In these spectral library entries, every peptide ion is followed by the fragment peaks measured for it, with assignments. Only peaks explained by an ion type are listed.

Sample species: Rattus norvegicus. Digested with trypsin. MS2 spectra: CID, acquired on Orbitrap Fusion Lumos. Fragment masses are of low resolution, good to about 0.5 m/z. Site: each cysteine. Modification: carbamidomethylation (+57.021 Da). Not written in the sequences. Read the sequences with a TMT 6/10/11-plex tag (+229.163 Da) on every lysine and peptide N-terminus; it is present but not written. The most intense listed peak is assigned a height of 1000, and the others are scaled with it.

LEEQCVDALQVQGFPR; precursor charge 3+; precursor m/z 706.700
  272.21  305 <y2>
  419.29  181 <y3>
  445.32  64 <b5++>
  476.28  393 <y4>
  477.23  80 <y4 iso1>
  494.89  82 <b6++>
  552.38  155 <b7++>
  587.77  362 <b8++>
  604.39  265 <y5>
  605.35  81 <y5 iso1>
  644.58  529 <b9++>
  695.55  172 <y12++>
  758.15  1000 <b11++>
  821.97  102 <b12++>
  831.49  201 <y7>
  832.44  74 <y7 iso1>
  850.71  953 <b13++>
  889.56  83 <b5>
  924.32  815 <b14++>
  944.57  73 <y8>
  988.53  82 <b6>
  1174.64  128 <b8>
  1287.67  100 <b9>
Assignment confidence: confident

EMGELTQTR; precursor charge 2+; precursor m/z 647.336
  331.23  196 <a1>
  359.22  364 <b1>
  490.27  143 <b2>
  505.30  146 <y4>
  601.40  130 <y5-NH3>
  618.31  652 <y5>
  638.30  1000 <precursor-H2O++>
  676.31  788 <b4>
  789.40  485 <b5>
  804.44  298 <y7>
  890.46  401 <b6>
  891.65  195 <b6 iso1>
  935.40  633 <y8>
  1018.57  257 <b7>
  1119.59  195 <b8>
Assignment confidence: confident

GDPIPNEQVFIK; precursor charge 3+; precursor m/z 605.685
  376.27  498 <y1>
  377.23  71 <y1 iso1>
  489.34  271 <y2>
  490.35  95 <y2 iso1>
  540.68  150 <b8++>
  590.34  1000 <b9++>
  612.35  221 <b4>
  636.40  567 <y3>
  637.33  108 <y3 iso1>
  658.79  97 <y9++>
  664.05  410 <b10++>
  720.34  268 <b11++>
  735.60  92 <y4>
Assignment confidence: confident

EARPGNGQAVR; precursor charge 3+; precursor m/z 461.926
  175.13  222 <y1>
  293.71  242 <b3++>
  345.23  68 <y3>
  359.24  199 <b1>
  399.96  142 <y8++>
  427.95  73 <b6++>
  430.13  550 <b2>
  447.36  169 <b7-H2O++>
  513.43  605 <y10++>
  520.37  222 <b8++>
  530.29  114 <y5>
  555.91  838 <b9++>
  569.31  192 <b3-NH3>
  605.50  1000 <b10++>
  798.38  194 <y8>
  799.39  68 <y8 iso1>
Assignment confidence: confident